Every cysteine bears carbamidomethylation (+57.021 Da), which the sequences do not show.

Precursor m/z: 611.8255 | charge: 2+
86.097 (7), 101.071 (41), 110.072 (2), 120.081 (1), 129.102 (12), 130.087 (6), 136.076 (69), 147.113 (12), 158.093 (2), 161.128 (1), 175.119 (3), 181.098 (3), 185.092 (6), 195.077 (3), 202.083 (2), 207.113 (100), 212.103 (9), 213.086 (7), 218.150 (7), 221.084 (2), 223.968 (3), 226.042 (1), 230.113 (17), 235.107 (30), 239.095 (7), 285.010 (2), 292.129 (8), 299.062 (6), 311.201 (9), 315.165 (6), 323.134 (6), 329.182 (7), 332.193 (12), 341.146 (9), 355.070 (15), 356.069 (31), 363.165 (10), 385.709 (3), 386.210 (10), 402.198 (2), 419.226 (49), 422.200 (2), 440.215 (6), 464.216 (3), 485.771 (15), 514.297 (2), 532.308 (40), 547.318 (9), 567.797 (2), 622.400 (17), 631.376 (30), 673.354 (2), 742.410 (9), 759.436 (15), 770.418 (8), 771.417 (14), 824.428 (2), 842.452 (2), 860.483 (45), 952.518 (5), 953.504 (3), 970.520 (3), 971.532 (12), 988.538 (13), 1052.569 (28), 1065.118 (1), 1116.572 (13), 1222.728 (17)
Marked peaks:
86.097: immonium L/I
101.071: immonium Q
129.102: y1-H2O
130.087: y1-NH3
136.076: immonium Y
147.113: y1
202.083: int SN
207.113: a2
212.103: int QT-H2O
218.150: y2
230.113: int QT
235.107: b2
292.129: int YQ
315.165: y3-NH3
329.182: int TQV
332.193: y3
363.165: b3
402.198: y4-NH3
419.226: y4
464.216: b4
485.771: y9-H2O(2+)
514.297: y5-H2O
532.308: y5
567.797: y10-NH3(2+)
631.376: y6
742.410: y7-NH3
759.436: y7
860.483: y8
970.520: y9-H2O
988.538: y9
Putative IDs:
- AYQTQVLSNAK | 0.99
Calculated mass: 1221.6354 Da | Matched intensity: 68% | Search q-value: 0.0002

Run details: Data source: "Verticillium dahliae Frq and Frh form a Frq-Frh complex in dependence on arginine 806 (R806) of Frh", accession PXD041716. Species: Verticillium dahliae JR2. The study tests whether the clock proteins Frq and Frh of the plant pathogenic fungus Verticillium dahliae form a complex, and whether this depends on arginine 806 of Frh. GFP pull-downs from strains expressing Frh-GFP or Frh(R806H)-GFP were compared with a wild-type control carrying free GFP, in three biological replicates. Sample details: strain: JR2; material: mycelium; medium: simulated xylem medium; time: 2 days; extract: GFP pull-down eluate. Peptides were generated by digestion with trypsin. The mass spectrometer was Q Exactive HF. Peaks come from MaxQuant's processed lists, in which most multiply charged fragments are given as 1+.